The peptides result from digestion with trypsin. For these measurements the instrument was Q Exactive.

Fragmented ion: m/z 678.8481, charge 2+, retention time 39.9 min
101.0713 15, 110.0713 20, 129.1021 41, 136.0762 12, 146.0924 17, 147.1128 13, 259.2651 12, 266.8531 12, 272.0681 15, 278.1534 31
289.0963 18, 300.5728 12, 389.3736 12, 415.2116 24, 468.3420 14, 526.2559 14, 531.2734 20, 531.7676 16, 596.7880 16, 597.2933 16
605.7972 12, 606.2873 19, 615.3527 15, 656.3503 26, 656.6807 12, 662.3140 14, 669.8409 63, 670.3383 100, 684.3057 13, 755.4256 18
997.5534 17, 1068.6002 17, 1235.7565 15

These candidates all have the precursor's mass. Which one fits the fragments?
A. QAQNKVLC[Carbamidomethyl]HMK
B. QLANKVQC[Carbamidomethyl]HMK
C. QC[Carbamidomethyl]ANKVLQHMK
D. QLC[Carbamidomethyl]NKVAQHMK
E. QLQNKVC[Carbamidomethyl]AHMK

C, that is, QC[Carbamidomethyl]ANKVLQHMK. Matches among the b and y ions: 4 for A, 4 for B, 9 for C, 4 for D and 4 for E.

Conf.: confident
Annotation: 101.07 is a1, 110.07 is immonium H, 129.10 is y1-H2O, 147.11 is y1, 272.07 is b2-NH3, 278.15 is y2, 289.10 is b2, 415.21 is y3, 531.27 is b9-H2O²⁺, 531.77 is b9-NH3²⁺, 596.79 is b10-H2O²⁺, 597.29 is b10-H2O²⁺ iso1, 605.80 is b10²⁺, 656.35 is y5, 669.84 is p-H2O²⁺, 670.34 is p-NH3²⁺, 684.31 is b6-NH3, 755.43 is y6, 997.55 is y8, 1068.60 is y9